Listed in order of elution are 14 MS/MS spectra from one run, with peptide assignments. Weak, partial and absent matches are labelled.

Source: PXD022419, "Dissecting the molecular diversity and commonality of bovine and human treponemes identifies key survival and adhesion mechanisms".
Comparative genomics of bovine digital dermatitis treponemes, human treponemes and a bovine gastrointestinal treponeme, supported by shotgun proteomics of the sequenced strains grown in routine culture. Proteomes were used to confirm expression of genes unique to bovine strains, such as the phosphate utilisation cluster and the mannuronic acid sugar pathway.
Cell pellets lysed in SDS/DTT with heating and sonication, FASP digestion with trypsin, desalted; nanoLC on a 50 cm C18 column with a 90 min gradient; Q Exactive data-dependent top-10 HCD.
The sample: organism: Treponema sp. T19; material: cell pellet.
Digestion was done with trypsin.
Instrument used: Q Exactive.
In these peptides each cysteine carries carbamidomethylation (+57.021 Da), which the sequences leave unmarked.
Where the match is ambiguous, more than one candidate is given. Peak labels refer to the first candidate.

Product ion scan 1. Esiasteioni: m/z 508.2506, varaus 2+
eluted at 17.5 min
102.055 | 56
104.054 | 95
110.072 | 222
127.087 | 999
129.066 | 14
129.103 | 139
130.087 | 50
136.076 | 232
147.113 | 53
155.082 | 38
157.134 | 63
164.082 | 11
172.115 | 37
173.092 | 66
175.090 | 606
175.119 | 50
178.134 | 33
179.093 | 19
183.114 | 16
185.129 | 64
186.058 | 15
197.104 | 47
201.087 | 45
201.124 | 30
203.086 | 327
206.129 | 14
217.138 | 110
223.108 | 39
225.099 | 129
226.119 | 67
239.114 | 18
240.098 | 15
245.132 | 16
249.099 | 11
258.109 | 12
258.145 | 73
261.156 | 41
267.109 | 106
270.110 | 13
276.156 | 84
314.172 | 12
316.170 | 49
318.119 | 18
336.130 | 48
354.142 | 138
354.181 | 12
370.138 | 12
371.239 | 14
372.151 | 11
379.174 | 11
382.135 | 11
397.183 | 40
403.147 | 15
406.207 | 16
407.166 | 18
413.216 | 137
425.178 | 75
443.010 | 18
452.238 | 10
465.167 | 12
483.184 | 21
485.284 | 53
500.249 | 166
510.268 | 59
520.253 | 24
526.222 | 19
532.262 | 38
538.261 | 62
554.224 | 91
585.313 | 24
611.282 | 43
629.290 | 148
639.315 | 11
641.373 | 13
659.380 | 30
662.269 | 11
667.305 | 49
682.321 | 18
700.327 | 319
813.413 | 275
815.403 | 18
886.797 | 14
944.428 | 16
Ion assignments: no assignments
ID: not identified

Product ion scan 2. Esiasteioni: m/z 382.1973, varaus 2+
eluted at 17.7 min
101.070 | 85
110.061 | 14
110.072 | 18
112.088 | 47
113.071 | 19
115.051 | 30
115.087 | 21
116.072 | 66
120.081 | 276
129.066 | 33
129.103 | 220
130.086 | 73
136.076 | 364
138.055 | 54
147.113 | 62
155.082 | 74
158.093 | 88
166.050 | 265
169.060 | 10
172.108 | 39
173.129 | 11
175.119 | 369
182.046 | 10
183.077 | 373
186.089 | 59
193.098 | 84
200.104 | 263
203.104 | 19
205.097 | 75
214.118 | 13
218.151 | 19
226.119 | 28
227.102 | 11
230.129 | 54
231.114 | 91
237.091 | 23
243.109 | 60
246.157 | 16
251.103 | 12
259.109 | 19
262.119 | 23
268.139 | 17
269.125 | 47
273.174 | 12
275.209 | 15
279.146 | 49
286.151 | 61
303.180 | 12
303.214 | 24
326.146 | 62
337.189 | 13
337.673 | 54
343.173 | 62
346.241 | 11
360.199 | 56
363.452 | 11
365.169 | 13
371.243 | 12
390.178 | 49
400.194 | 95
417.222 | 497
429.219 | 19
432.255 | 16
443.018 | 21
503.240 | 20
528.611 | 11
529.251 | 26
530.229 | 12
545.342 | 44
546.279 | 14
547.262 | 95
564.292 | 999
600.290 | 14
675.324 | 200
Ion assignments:
ion	m/z
Q immonium	101.070
R-NH3 immonium	112.088
int GG	115.051
F immonium	120.081
y1-NH3	158.093
a2	172.108
y1	175.119
b2-NH3	183.077
int GQ	186.089
b2	200.104
int FG	205.097
int GGQ	243.109
int FGG	262.119
y2-NH3	286.151
y2	303.180
y3-NH3	343.173
y3	360.199
int QFGG	390.178
y4-NH3	400.194
y4	417.222
y5-NH3	547.262
y5	564.292
y6-NH3	675.324
ID: AQFGGQR (90%)

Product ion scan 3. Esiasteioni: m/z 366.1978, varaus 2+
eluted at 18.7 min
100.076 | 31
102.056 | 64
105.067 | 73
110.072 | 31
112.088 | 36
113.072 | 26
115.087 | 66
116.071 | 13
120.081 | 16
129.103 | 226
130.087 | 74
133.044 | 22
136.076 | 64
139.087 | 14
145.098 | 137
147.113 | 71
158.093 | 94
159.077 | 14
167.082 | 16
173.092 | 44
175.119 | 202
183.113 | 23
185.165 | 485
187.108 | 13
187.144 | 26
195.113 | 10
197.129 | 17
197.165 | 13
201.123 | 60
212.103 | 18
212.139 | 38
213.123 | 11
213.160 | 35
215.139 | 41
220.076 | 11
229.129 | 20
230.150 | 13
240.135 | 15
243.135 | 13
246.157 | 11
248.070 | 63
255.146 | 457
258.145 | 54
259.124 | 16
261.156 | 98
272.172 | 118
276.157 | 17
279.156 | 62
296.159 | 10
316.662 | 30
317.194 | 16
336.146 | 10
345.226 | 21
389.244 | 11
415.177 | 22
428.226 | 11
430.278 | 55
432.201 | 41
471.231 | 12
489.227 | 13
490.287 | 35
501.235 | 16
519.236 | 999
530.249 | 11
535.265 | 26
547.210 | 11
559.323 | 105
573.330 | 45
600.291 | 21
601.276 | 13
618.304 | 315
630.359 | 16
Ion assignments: no assignments
ID: unassigned

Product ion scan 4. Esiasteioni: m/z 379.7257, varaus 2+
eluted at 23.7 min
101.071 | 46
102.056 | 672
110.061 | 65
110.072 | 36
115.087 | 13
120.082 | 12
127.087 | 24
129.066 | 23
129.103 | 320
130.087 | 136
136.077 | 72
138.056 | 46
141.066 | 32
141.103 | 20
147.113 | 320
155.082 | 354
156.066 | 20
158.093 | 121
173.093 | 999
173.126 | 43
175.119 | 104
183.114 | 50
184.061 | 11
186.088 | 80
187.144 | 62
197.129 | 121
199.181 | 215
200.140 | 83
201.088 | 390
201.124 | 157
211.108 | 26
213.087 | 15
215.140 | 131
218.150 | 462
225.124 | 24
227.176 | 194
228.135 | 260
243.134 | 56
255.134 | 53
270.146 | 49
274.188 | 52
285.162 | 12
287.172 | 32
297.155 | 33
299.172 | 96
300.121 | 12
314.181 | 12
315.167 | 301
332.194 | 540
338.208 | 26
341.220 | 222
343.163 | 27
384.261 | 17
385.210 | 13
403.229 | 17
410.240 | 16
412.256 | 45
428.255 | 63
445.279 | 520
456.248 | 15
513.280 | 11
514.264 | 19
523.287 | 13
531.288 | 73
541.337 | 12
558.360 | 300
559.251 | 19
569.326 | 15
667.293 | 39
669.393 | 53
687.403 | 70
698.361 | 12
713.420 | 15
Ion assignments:
ion	m/z
E immonium	102.056
y1-H2O	129.103
y1-NH3	130.087
y1	147.113
int NA-CO	158.093
a2	173.093
int NA	186.088
int LI-CO	199.181
y2-H2O	200.140
b2	201.088
y2-NH3	201.124
int EL-CO	215.140
y2	218.150
int EL-H2O	225.124
int LI	227.176
int IN	228.135
int EL	243.134
int INA	299.172
y3-H2O	314.181
y3-NH3	315.167
y3	332.194
int LIN	341.220
int LINA	412.256
y4-NH3	428.255
y4	445.279
b5-H2O	523.287
y5-NH3	541.337
y5	558.360
y6-H2O	669.393
y6	687.403
ID: AELINAK (50%); or AEILNAK (50%)
I/L variants: identical fragment masses.

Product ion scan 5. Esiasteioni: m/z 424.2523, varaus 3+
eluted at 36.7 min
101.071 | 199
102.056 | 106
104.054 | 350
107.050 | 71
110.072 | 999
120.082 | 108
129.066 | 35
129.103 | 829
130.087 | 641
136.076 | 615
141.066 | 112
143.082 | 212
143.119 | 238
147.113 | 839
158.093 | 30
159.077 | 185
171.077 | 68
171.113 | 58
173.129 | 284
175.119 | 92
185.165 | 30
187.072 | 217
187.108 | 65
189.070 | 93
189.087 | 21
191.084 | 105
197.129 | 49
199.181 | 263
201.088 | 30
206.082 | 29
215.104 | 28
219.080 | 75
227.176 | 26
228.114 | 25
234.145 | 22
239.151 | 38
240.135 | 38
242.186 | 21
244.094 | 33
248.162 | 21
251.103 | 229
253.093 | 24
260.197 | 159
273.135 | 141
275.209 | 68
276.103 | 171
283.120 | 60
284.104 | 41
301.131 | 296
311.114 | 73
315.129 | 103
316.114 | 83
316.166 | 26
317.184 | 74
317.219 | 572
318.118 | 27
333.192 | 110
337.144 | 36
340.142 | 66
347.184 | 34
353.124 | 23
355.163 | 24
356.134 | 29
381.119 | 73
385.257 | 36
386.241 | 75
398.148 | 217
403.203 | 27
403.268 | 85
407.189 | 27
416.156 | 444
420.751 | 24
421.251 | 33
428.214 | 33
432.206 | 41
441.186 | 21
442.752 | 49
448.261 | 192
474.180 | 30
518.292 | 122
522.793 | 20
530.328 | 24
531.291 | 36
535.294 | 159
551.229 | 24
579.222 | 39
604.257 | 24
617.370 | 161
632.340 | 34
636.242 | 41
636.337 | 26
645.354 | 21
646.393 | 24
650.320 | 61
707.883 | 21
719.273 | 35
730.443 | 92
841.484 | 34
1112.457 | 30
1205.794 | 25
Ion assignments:
ion	m/z
Q immonium	101.071
E immonium	102.056
y1-H2O	129.103
y1-NH3	130.087
y1	147.113
a2	199.181
b2	227.176
y2	275.209
int GEQ	315.129
y3-H2O	385.257
y3-NH3	386.241
y3	403.268
y7-H2O(2+)	420.751
y7-NH3(2+)	421.251
int LGEQ	428.214
y4	518.292
y9(2+)	522.793
y5	617.370
y6	730.443
y7-NH3	841.484
ID: LLGEQLVDQKK (98%)
Another precursor seems to contribute: DYHYGTSMGLK, charge 3, m/z 424.53; its peaks: y2 260.197, y3 317.219, b3 416.156, y4 448.261, y5 535.294, b4 579.222, b5 636.242, y6 636.337

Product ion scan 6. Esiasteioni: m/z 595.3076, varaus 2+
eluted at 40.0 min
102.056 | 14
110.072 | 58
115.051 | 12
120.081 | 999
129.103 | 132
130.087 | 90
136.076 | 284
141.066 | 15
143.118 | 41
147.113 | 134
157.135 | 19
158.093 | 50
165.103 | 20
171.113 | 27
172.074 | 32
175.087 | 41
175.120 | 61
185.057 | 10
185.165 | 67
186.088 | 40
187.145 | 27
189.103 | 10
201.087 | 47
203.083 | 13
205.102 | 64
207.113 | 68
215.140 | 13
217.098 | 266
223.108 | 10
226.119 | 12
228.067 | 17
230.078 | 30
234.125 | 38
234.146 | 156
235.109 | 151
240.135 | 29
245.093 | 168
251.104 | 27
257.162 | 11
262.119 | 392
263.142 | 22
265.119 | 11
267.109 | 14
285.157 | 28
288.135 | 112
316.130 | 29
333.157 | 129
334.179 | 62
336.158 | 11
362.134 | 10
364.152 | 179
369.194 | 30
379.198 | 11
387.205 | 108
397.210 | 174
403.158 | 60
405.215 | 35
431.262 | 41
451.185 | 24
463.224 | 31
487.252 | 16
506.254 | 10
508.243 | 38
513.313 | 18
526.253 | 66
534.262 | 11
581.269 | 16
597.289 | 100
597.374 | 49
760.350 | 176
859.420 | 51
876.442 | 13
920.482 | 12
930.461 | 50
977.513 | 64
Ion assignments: no assignments
ID: unidentified
Part of the spectrum fits: FNAVYAEYSK, charge 2, m/z 596.29; its peaks: y1 147.113, y2 234.146, b2 262.119, b3 333.157, y3 397.210, y4 526.253, y5 597.289, y6 760.350, y7 859.420, y8 930.461

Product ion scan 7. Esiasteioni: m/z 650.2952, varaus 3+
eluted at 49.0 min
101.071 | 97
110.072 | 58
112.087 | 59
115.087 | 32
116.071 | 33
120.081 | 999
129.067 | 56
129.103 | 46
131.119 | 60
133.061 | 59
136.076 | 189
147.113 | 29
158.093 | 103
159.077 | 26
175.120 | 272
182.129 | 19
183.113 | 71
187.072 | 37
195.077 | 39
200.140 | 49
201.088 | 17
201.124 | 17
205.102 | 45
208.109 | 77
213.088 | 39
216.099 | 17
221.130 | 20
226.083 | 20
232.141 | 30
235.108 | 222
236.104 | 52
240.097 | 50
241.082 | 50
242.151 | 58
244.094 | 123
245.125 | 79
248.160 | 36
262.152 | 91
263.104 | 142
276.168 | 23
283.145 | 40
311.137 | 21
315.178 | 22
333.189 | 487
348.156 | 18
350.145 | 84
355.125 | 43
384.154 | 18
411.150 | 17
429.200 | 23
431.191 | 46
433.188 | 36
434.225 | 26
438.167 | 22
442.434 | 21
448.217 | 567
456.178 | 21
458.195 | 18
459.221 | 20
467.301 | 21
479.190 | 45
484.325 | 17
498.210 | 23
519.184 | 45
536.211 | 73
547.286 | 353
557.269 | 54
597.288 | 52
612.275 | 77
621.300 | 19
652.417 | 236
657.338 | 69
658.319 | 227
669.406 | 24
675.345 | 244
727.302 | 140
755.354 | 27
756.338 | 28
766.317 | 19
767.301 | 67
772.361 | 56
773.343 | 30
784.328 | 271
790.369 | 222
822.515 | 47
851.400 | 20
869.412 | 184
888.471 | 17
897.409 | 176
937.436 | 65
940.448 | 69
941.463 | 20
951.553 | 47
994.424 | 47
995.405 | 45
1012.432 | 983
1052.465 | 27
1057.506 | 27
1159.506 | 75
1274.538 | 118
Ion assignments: no assignments
ID: unassigned

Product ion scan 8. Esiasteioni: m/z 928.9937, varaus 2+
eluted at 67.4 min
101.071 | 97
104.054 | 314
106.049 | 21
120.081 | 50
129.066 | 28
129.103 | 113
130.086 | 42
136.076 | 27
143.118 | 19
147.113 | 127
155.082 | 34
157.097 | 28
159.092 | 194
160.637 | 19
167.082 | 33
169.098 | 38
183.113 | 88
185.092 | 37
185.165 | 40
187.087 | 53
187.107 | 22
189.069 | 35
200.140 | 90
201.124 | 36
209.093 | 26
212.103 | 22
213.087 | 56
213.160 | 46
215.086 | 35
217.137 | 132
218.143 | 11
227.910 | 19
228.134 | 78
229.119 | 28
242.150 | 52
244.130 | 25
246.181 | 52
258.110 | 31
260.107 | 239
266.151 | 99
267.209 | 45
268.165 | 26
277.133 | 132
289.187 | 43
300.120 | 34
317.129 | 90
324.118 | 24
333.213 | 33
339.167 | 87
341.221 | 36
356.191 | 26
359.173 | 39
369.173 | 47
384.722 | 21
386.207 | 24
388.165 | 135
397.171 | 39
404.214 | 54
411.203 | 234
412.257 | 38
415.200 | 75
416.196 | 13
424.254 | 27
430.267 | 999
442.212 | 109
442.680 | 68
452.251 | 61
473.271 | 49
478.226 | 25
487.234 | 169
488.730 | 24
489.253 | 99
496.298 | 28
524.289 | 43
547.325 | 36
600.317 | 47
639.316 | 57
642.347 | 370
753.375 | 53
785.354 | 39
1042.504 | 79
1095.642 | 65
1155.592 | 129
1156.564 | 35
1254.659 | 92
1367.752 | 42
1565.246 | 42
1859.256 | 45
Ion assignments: no assignments
ID: unknown

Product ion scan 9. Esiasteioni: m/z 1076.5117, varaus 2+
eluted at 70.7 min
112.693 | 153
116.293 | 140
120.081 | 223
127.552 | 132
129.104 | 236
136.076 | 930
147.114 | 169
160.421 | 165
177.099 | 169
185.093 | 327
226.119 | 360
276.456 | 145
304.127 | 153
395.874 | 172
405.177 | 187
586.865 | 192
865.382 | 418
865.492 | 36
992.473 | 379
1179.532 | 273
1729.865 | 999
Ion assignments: no assignments
ID: none found

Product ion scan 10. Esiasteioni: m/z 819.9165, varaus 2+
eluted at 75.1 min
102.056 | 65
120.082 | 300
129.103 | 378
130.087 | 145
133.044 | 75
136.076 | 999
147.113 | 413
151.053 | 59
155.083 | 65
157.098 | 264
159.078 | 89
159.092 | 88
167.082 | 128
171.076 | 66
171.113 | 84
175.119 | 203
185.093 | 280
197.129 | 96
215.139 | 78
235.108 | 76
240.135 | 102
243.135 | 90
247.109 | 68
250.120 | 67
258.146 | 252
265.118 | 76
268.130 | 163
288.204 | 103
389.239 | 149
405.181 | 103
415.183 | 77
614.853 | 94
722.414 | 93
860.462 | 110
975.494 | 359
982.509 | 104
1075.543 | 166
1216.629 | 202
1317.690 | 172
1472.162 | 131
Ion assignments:
ion	m/z
E immonium	102.056
C(cam) immonium	133.044
Y immonium	136.076
b2	159.078
y1	175.119
y2	288.204
b4-H2O	405.181
y7	860.462
y8	975.494
y11	1216.629
y12	1317.690
ID: ASYTAAVDVCLAELR (90%)

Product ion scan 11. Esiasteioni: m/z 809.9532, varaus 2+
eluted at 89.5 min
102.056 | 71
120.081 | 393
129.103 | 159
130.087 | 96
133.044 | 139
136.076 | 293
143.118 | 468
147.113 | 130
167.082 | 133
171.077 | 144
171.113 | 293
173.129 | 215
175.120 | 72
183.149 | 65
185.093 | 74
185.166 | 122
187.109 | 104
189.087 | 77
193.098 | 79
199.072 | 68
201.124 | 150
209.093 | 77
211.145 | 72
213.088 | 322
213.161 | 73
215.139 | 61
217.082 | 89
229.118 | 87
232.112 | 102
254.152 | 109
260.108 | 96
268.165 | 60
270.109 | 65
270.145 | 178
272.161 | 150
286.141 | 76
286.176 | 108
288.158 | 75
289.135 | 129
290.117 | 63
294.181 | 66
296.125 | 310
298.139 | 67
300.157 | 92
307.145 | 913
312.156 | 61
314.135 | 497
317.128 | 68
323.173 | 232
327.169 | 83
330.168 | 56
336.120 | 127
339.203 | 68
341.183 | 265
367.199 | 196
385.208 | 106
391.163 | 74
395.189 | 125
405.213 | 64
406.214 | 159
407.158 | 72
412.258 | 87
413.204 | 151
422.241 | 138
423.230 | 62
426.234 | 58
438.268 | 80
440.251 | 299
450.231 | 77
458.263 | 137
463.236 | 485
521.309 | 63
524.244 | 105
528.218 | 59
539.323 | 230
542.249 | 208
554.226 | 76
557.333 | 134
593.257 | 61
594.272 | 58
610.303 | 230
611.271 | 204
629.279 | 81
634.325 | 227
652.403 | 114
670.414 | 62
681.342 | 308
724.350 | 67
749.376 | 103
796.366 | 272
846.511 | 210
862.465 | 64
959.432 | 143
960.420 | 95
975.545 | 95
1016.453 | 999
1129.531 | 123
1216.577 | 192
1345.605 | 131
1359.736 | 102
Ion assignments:
ion	m/z
F immonium	120.081
y1-H2O	129.103
y1-NH3	130.087
y1	147.113
a2	232.112
b2	260.108
y2	294.181
y4-NH3	405.213
y4	422.241
y8	846.511
ID: QMLDTAIPLTIAGFK (35%); or something unlisted (65%)
Another precursor seems to contribute: GLTSVVIPDTVESIGYDAFGVCK, charge 3, m/z 809.75; its peaks: b2 171.113, b3 272.161, y2 307.145, y3 406.214, b5 458.263, y4 463.236, b6 557.333, y5 610.303, b7 670.414, y6 681.342, y7 796.366, y8 959.432, y9 1016.453, y11 1216.577, y12 1345.605

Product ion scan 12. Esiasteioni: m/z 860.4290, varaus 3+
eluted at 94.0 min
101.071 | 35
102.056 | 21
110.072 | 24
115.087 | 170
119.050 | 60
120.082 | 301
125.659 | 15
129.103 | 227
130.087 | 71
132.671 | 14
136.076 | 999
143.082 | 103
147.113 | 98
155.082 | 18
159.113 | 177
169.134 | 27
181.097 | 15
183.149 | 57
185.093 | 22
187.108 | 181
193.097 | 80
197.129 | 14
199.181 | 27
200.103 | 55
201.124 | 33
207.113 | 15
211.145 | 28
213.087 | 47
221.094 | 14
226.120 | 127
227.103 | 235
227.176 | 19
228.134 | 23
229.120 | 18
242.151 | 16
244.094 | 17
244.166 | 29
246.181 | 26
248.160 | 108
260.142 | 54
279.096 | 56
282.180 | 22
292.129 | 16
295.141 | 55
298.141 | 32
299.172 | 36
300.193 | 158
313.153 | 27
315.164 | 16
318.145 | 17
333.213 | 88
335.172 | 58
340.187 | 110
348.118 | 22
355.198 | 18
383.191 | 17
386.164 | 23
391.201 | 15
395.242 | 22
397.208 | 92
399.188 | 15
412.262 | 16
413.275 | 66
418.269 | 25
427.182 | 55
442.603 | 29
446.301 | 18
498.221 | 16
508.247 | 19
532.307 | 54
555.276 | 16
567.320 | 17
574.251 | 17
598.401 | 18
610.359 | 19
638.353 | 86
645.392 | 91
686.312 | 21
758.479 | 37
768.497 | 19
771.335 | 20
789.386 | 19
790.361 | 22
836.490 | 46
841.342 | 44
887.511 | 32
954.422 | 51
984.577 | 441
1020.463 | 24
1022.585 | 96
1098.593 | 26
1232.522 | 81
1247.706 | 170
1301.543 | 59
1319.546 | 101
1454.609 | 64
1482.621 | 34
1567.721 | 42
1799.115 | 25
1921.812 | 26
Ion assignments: no assignments
ID: no reliable match

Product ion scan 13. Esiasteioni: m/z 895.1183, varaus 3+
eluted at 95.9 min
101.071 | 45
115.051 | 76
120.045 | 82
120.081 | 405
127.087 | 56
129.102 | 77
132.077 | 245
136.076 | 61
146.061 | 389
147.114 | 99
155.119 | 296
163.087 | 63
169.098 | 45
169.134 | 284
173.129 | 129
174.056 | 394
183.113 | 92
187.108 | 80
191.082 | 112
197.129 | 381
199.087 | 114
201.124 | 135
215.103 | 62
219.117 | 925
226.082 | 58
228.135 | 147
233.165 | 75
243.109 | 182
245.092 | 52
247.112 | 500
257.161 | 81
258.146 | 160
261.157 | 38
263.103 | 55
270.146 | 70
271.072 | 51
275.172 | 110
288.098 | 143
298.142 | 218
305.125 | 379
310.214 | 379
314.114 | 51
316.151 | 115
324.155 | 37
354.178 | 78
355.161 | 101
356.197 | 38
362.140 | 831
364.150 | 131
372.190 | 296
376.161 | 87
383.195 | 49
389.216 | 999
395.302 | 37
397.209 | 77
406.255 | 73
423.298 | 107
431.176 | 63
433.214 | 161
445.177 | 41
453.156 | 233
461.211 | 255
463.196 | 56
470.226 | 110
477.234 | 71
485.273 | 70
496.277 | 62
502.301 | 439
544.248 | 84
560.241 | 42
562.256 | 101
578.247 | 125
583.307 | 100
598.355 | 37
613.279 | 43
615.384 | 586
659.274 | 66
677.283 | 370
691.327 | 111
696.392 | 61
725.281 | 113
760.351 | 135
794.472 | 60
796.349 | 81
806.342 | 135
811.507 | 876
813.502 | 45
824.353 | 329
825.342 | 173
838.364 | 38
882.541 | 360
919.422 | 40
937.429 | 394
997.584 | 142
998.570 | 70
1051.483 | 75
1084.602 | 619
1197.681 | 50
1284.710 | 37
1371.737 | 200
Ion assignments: no assignments
ID: unassigned

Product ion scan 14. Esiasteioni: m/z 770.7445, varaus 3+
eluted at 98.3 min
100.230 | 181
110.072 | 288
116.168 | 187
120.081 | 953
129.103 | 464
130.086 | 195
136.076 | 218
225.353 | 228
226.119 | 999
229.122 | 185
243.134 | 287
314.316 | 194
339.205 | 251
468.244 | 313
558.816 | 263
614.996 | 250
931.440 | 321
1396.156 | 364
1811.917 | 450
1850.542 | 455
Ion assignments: no assignments
ID: unassigned